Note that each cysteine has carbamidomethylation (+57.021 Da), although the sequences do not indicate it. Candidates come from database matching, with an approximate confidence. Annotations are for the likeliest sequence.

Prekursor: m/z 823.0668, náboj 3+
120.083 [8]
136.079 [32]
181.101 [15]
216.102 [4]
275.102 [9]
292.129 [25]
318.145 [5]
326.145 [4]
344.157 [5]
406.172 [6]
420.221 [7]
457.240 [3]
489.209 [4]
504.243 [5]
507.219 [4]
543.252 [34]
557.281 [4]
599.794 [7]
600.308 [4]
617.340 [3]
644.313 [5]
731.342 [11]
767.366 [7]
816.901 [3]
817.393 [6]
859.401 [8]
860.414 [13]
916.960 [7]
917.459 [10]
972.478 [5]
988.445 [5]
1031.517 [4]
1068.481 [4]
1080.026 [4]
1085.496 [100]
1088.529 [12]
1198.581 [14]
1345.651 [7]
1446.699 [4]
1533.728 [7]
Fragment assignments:
* 275.102 = b2-NH3
* 292.129 = b2
* 326.145 = int(QNT-H2O)
* 344.157 = int(QNT)
* 406.172 = b3
* 420.221 = y4
* 457.240 = int(NTQL)
* 489.209 = b4-H2O
* 507.219 = b4
* 543.252 = y10++
* 557.281 = y5
* 599.794 = y11++
* 644.313 = y6
* 731.342 = y7
* 767.366 = y14++
* 816.901 = y15++
* 817.393 = precursor-NH3+++
* 859.401 = y8
* 860.414 = y16++
* 916.960 = y17++
* 917.459 = y17++ isotope
* 972.478 = y18-NH3++
* 988.445 = y9
* 1031.517 = y19++
* 1080.026 = y20-NH3++
* 1085.496 = y10
* 1088.529 = y20++
* 1198.581 = y11
* 1345.651 = y12
* 1446.699 = y13
* 1533.728 = y14
What it could be:
  YQNTQLSVSTFLPEQSSHGTSR (secure, 99%)
Modifications: none; Error: +0.4 ppm; Stretches of unproven order: Y1-Q2, G19-R22

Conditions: organism=Homo sapiens. The fragmentation method was HCD.